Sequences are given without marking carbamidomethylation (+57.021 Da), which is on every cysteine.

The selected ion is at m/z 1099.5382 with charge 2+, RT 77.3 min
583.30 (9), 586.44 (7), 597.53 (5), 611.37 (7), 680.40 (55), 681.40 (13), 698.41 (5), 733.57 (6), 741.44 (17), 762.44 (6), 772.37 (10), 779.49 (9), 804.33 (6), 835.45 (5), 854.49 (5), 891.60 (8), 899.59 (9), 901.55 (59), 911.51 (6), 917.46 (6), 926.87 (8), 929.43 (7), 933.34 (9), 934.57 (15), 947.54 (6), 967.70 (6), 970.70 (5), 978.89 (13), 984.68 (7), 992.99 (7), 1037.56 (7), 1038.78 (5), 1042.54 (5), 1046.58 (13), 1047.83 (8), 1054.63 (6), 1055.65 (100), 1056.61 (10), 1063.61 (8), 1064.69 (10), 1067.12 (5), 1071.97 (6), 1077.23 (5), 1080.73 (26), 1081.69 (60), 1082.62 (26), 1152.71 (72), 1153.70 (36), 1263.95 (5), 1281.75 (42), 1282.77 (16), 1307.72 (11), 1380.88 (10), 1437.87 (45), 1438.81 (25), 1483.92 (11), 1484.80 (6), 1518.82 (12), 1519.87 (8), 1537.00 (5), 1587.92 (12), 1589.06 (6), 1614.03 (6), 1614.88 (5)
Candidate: IEVCCVGVEPEFVPSIAHR
Probability correct: 99%
Elemental formula: C96H152N26O29S2
Bonds covered: 10 of 18
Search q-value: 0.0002
From protein: Protein arginine N-methyltransferase domain-containing protein (MXAN_4412, Q1D440)
Neutral mass: 2197.062 Da
Fragment ions:
583.30 → y_5
680.40 → y_6
681.40 → y_6+i
733.57 → a_6
762.44 → y_7-NH3
779.49 → y_7
899.59 → b_8-H2O
917.46 → b_8
978.89 → y_17²⁺
1037.56 → y_9-H2O
1046.58 → b_9
1055.65 → y_9
1056.61 → y_9+i
1152.71 → y_10
1153.70 → y_10+i
1281.75 → y_11
1282.77 → y_11+i
1380.88 → y_12
1437.87 → y_13
1438.81 → y_13+i
1518.82 → b_13
1537.00 → y_14

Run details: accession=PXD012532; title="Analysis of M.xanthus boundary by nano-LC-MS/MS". The sample material stems from Myxococcus xanthus DK 1622. Proteomics of Myxococcus xanthus colony boundaries formed between wild-type DK1622 and the incompatible immunity mutant ΔMXAN_0049 on agar plates. Cells from the boundary zone are compared with cells from non-boundary interaction zones (DK1622 against DK1622 and ΔMXAN_0049 against ΔMXAN_0049), with three biological replicates each. The sample: strain: DK1622; material: colony cells from interaction zone; medium: CTT agar (1.5%); pairing: wild type with wild type (non-boundary); genotype: wild type. Proteolysis: trypsin. Acquired on LTQ Orbitrap Velos with CID. Fragment tolerance: 0.5 m/z.